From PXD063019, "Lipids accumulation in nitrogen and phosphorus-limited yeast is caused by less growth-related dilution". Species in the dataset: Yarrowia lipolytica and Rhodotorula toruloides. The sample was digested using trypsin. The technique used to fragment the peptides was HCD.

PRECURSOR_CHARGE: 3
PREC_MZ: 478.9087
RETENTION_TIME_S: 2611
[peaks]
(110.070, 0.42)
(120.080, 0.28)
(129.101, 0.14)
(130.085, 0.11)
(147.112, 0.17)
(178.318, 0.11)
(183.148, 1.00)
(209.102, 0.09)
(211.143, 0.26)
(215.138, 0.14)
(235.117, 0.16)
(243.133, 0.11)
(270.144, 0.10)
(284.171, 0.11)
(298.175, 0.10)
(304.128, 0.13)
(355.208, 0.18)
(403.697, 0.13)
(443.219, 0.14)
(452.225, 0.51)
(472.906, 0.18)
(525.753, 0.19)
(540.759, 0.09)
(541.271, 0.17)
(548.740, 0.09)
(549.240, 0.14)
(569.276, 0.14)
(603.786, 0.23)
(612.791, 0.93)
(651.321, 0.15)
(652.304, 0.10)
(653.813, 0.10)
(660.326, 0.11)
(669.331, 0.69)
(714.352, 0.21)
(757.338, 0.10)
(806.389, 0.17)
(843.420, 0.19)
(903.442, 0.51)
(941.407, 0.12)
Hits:
1) PLSSFPHQADAHK (very high)
Elemental formula: C64H95N19O19
Backbone bonds with an ion: 10 of 12
Measured neutral mass: 1433.704 Da
Peptide ends: one end was not made by the enzyme
Residues whose order the peaks leave open: P1-L2, A9-D10
Peak annotations: 110.070 = imm H; 120.080 = imm F; 129.101 = y1-18; 130.085 = y1-17; 147.112 = y1; 183.148 = a2; 209.102 = int AH; 211.143 = b2; 235.117 = int PH; 284.171 = y2; 298.175 = b3; 355.208 = y3; 403.697 = y7^2; 443.219 = y8-18^2; 452.225 = y8^2; 472.906 = precursor-18^3; 525.753 = y9^2; 540.759 = b10^2; 541.271 = y5; 549.240 = int PHQAD; 569.276 = y10^2; 603.786 = y11-18^2; 612.791 = y11^2; 651.321 = y6-18; 652.304 = y6-17; 660.326 = y12-18^2; 669.331 = y6; 806.389 = y7; 903.442 = y8